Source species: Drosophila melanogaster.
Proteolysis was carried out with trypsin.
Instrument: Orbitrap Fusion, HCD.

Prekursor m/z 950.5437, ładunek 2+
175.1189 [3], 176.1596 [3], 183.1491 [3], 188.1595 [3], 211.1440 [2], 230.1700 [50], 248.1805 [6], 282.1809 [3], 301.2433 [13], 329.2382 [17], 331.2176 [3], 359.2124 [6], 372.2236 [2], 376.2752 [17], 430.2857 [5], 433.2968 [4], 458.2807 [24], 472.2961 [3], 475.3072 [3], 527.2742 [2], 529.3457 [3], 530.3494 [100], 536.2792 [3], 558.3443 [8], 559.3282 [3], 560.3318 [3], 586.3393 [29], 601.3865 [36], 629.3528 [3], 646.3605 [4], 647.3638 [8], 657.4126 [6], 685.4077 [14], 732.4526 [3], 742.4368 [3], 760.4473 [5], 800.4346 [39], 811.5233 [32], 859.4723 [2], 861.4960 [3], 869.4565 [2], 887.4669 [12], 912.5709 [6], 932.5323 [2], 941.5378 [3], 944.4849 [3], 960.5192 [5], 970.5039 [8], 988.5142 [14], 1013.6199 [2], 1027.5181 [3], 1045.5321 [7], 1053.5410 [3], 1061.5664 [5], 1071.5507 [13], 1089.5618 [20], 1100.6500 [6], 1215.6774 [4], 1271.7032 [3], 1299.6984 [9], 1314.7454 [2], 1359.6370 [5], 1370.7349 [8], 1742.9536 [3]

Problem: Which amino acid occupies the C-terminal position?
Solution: That is lysine (K).

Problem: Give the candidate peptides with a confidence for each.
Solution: [TMT6plex]-VEQVDSTTPIAPGK[TMT6plex]
Match confidence: firm

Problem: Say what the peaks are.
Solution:
530.35,y3+
230.17,tag ion
800.43,b5+
601.39,y4+
811.52,y6+
586.34,b3+
458.28,b2+
1089.56,b8+
376.28,y1+
329.24,b1+
988.51,b7+
685.41,b4+
1071.55,b8-H2O+
301.24,a1+
887.47,b6+
1299.70,b10+
970.50,b7-H2O+
558.34,a3+
1370.73,b11+
657.41,a4+
912.57,y7+
1100.65,y9+
1061.57,a8+
430.29,a2+
960.52,a7+
433.30,y2+
1215.68,y10+
1271.70,a10+
183.15,PI-CO internal
941.54,precursor-H2O++
282.18,PIA internal
211.14,PI internal
869.46,b6-H2O+
1013.62,y8+
1314.75,y11+
859.47,a6+

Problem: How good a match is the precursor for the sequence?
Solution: Using the theoretical m/z of 950.5432, one obtains an error of +0.5 ppm.

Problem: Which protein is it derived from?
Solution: Uncharacterized protein, isoform T (CG3950, M9PDW8), residues 2693 to 2706 (other genes whose proteins hold it: 2).

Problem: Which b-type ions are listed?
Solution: b1, b2, b3, b4, b5, b6, b7, b8, b10 and b11.